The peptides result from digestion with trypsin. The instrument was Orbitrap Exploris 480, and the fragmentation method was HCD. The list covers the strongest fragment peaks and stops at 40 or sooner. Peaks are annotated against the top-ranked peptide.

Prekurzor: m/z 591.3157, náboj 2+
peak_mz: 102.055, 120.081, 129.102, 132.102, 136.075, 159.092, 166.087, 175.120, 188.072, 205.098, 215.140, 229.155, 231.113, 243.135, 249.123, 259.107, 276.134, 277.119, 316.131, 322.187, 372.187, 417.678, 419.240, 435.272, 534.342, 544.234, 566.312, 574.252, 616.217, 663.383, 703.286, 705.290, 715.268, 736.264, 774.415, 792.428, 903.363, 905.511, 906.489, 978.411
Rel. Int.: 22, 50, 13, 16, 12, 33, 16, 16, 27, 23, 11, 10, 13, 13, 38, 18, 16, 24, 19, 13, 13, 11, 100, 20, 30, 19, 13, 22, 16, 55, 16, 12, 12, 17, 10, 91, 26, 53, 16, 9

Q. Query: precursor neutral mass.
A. Take the m/z, subtract 1.00728, multiply what remains by 2, and you get 1180.617 Da.

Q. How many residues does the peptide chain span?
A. Its length is 9 residues.

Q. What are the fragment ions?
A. 102.055 (a1), 120.081 (immonium F), 175.120 (y1), 215.140 (internal IE-CO), 243.135 (internal IE), 249.123 (a2), 259.107 (b2-H2O), 277.119 (b2), 322.187 (y2), 435.272 (y3), 534.342 (y4), 663.383 (y5), 774.415 (y6-H2O), 792.428 (y6), 905.511 (y7)

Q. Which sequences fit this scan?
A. EFIEEVLFR (99%)

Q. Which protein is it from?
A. Riboflavin biosynthesis protein (SAMN02745219_00311, A0A1M6B508, Desulfofundulus thermosubterraneus), residues 105 to 113.

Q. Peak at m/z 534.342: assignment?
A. Assignment for m/z 534.342: y4, i.e. the last 4 residues (VLFR), charge 1+.

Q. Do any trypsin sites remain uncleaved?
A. No site was missed.